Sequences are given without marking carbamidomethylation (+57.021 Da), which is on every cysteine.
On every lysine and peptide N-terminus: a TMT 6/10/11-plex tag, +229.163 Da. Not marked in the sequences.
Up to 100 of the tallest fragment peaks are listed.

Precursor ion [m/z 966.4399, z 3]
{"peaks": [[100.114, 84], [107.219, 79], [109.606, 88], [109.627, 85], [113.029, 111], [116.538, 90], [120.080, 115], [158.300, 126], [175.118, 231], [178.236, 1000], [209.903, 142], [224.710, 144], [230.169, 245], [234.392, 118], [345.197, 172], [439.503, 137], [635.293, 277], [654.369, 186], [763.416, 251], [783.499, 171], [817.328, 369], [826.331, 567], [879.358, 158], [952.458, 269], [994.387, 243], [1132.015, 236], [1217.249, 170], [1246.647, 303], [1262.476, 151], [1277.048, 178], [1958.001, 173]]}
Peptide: DLTGFPASLN[Deamidated]QREEDDEDCVNSR [90%]
Mods: deamidation on N10 | Molecular formula: C115[13C]4H186N33[15N]O48S | Mass error: -0.2 ppm | Explained intensity: 54% | Backbone bonds with an ion: 7 of 22 | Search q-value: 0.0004 | Protein: Alpha-2-macroglobulin (A2M, A0ABI7YCN6) | Location: 615-637 | Protein's organism: Felis catus | Precursor neutral mass: 2896.298 Da | Residues the ladder does not order: L2-F5, P6-N10, Q11-D15, E17-D18, C19-S22
Labelled peaks: immonium F (120.08), y1 (175.12), intact tag (230.17), b1 (345.20), y5 (635.29), b5 (763.42), y13-H2O 2+ (817.33), y13 2+ (826.33), y7 (879.36), b15 2+ (952.46), y8 (994.39), b18 2+ (1132.02), b10 (1246.65), y22 2+ (1277.05)

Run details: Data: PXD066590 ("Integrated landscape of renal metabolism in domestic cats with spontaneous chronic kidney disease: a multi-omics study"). Sample origin: Felis catus. Experimental condition: material: kidney cortex. Digestion: trypsin. The experiment used Orbitrap Fusion Lumos as its mass spectrometer.